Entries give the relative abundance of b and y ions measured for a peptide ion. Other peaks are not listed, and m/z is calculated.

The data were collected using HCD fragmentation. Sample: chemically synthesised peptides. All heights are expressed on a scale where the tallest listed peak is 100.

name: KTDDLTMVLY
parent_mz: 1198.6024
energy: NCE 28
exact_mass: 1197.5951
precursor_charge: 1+
m_z: [345.177, 460.204, 573.288, 674.336, 805.376, 904.444, 1017.529]
RelativeIntensity: [3, 9, 15, 16, 37, 100, 78]
annotation: ["b3", "b4", "b5", "b6", "b7", "b8", "b9"]

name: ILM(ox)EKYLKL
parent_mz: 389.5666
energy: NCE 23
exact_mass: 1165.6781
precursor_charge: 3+
m_z: [132.102, 227.175, 260.197, 470.762, 518.299, 527.304, 536.344, 793.482, 794.412]
RelativeIntensity: [2, 2, 4, 31, 3, 100, 2, 3, 5]
annotation: ["y1", "b2", "y2", "y7++", "b8++", "y8++", "y4", "y6", "b6"]

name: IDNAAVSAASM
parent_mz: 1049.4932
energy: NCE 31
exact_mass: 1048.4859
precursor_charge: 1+
m_z: [150.058, 229.118, 237.090, 308.127, 343.161, 379.165, 414.198, 466.197, 485.235, 565.265, 584.304, 636.302, 671.336, 707.339, 742.373, 813.410]
RelativeIntensity: [4, 9, 25, 7, 42, 6, 55, 20, 100, 10, 41, 12, 10, 13, 19, 17]
annotation: ["y1", "b2", "y2", "y3", "b3", "y4", "b4", "y5", "b5", "y6", "b6", "y7", "b7", "y8", "b8", "b9"]

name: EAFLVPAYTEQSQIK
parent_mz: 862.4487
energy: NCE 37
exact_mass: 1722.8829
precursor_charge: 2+
m_z: [147.113, 201.087, 260.197, 348.155, 388.255, 461.239, 475.287, 582.798, 603.346, 732.389, 833.436, 996.500, 1067.537, 1164.589, 1263.658]
RelativeIntensity: [3, 63, 5, 100, 3, 16, 17, 3, 12, 7, 11, 10, 6, 60, 4]
annotation: ["y1", "b2", "y2", "b3", "y3", "b4", "y4", "y10++", "y5", "y6", "y7", "y8", "y9", "y10", "y11"]

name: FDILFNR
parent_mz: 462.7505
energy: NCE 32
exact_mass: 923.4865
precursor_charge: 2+
m_z: [175.119, 263.103, 289.162, 376.187, 436.230, 549.314, 662.398, 777.425]
RelativeIntensity: [22, 49, 8, 11, 74, 100, 80, 46]
annotation: ["y1", "b2", "y2", "b3", "y3", "y4", "y5", "y6"]

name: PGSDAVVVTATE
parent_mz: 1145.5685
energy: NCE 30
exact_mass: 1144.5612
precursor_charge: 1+
m_z: [155.081, 242.114, 249.108, 357.140, 421.193, 428.178, 527.246, 619.330, 626.314, 725.383, 826.430, 897.468, 998.515]
RelativeIntensity: [1, 10, 2, 43, 2, 56, 100, 2, 97, 40, 11, 7, 4]
annotation: ["b2", "b3", "y2", "b4", "y4", "b5", "b6", "y6", "b7", "b8", "b9", "b10", "b11"]

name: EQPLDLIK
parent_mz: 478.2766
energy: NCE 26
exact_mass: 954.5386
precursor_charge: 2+
m_z: [147.113, 258.108, 260.197, 349.726, 373.281, 488.308, 601.392, 698.445]
RelativeIntensity: [5, 16, 3, 60, 4, 9, 4, 100]
annotation: ["y1", "b2", "y2", "y6++", "y3", "y4", "y5", "y6"]

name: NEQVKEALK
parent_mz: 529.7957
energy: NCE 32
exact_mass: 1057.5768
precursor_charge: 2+
m_z: [147.113, 244.093, 260.197, 331.234, 344.224, 372.151, 408.253, 460.277, 471.220, 472.774, 588.372, 687.440, 728.357, 799.394, 815.499, 912.479, 944.541]
RelativeIntensity: [100, 56, 26, 34, 3, 64, 21, 36, 23, 54, 61, 63, 16, 26, 86, 20, 10]
annotation: ["y1", "b2", "y2", "y3", "y6++", "b3", "y7++", "y4", "b4", "y8++", "y5", "y6", "b6", "b7", "y7", "b8", "y8"]